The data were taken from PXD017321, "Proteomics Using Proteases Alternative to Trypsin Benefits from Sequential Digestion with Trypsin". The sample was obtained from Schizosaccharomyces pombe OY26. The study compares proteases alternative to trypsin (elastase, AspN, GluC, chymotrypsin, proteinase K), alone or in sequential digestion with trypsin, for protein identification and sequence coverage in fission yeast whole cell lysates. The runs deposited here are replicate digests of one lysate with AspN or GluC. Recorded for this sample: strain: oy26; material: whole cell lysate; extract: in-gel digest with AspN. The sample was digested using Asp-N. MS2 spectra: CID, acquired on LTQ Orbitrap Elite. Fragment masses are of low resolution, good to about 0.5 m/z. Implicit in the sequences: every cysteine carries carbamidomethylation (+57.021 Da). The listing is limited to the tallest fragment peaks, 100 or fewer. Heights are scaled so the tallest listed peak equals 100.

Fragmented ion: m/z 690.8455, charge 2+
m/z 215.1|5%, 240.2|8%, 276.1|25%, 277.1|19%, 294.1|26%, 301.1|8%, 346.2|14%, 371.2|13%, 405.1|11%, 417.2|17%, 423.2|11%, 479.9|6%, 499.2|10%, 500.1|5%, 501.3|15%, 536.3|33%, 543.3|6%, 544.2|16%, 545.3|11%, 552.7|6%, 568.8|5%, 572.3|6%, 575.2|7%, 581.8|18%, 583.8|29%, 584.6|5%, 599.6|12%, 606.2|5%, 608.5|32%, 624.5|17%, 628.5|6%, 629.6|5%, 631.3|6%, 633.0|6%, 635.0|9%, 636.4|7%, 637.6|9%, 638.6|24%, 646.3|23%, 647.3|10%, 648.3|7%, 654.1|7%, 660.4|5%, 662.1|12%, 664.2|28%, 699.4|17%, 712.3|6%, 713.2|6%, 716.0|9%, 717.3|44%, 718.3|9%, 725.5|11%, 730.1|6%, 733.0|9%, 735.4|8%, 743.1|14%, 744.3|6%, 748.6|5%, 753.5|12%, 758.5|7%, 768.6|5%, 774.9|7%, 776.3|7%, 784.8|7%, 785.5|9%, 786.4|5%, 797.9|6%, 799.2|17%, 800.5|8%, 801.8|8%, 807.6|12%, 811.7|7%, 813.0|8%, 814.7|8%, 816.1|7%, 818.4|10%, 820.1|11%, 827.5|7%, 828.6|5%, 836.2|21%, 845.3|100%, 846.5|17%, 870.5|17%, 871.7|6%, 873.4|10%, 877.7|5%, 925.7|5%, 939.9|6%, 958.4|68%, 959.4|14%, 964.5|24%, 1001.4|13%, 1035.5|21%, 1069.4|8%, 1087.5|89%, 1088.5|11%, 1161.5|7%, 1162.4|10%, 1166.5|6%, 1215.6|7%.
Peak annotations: 215.1 = b2, 276.1 = y2-H2O, 294.1 = y2, 346.2 = b3, 405.1 = y3-H2O, 417.2 = b4, 423.2 = y3, 536.3 = y4, 544.2 = b10²⁺, 583.8 = y10²⁺, 608.5 = b11²⁺, 646.3 = b6, 664.2 = y5, 717.3 = b7, 718.3 = b7+i, 735.4 = y6, 818.4 = y7-H2O, 836.2 = y7, 845.3 = b8, 846.5 = b8+i, 958.4 = b9, 959.4 = b9+i, 964.5 = y8, 1035.5 = y9, 1069.4 = b10-H2O, 1087.5 = b10, 1088.5 = b10+i, 1166.5 = y10, 1215.6 = b11
Possible sequences:
- DVMAKTAQLEQF - 0.99
Mods: none; Molecular formula: C60H97N15O20S; Precursor mass error: +0.7 ppm; Cleavages seen: 10 of 11; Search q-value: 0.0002; Protein match: Serine--tRNA ligase, cytoplasmic (SPAC29A4.15, O14018); Position in protein: 208-219; Protein's organism: Schizosaccharomyces pombe; Measured neutral mass: 1379.676 Da; Order taken from the database: D1-V2